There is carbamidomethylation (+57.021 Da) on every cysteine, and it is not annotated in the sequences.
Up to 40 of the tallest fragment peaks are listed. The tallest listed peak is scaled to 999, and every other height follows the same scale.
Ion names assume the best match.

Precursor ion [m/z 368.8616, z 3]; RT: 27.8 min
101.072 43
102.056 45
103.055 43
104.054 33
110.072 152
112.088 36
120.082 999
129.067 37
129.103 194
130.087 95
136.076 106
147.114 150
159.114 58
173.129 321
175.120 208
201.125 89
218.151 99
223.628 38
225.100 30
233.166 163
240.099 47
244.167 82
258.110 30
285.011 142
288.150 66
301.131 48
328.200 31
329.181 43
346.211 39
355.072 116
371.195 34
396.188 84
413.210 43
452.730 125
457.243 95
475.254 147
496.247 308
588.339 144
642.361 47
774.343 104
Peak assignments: {"y1": 175.120, "y3^2": 223.628, "y4^2": 288.150, "y6^2": 396.188, "y7^2": 452.730, "y8^2": 496.247, "b2": 201.125, "y6-NH3": 774.343, "a2": 173.129, "immonium E": 102.056, "immonium R-NH3": 112.088}
Assignment: LSISEERDR, 0.99
Formula: C44H77N15O18
Theoretical neutral mass: 1103.5571 Da
Precursor mass error: +5.3 ppm
Cleavages seen: 6 of 8
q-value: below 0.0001
Observed mass: 1103.563 Da

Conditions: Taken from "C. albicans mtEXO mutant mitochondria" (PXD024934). The sample analysed here came from Candida albicans. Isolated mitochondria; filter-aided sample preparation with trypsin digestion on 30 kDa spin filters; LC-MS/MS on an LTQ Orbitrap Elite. Sample conditions: material: isolated mitochondria; extract: FASP trypsin digest. Proteins were cut into peptides with trypsin. Data were collected with HCD fragmentation on LTQ Orbitrap Elite.